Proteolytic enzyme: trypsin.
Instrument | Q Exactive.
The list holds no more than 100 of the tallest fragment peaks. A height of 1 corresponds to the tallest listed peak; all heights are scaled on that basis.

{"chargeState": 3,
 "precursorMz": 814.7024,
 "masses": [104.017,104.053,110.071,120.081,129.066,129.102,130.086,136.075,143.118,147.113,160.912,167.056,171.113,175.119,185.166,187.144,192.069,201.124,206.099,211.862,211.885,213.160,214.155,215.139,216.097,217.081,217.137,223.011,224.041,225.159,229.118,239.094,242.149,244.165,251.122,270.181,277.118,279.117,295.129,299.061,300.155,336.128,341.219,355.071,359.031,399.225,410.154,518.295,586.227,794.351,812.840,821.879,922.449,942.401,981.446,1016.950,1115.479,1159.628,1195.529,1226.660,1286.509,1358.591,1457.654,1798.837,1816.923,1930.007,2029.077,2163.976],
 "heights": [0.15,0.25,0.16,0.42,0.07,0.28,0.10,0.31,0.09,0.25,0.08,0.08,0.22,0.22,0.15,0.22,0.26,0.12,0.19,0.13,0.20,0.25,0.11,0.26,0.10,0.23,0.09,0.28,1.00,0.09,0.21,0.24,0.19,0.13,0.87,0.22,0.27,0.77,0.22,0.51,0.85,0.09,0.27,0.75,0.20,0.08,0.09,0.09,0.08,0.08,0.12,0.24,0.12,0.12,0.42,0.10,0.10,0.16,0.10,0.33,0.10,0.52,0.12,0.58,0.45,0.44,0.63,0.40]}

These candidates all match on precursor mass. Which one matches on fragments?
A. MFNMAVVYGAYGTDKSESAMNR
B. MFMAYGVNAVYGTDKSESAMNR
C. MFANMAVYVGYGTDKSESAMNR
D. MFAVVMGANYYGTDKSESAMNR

MFMAYGVNAVYGTDKSESAMNR, candidate B. Totals of matched b and y ions: 7 for A, 12 for B, 7 for C and 7 for D.

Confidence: secure
Annotation: 251.122 = a2, 279.117 = b2, 1798.837 = y17, 1358.591 = y12, 981.446 = y18++, 120.081 = imm(F), 2163.976 = y20, 136.075 = imm(Y), 104.053 = imm(M), 821.879 = y15++, 175.119 = y1, 1457.654 = y13, 922.449 = y8, 1195.529 = y11, 410.154 = b3, 794.351 = y7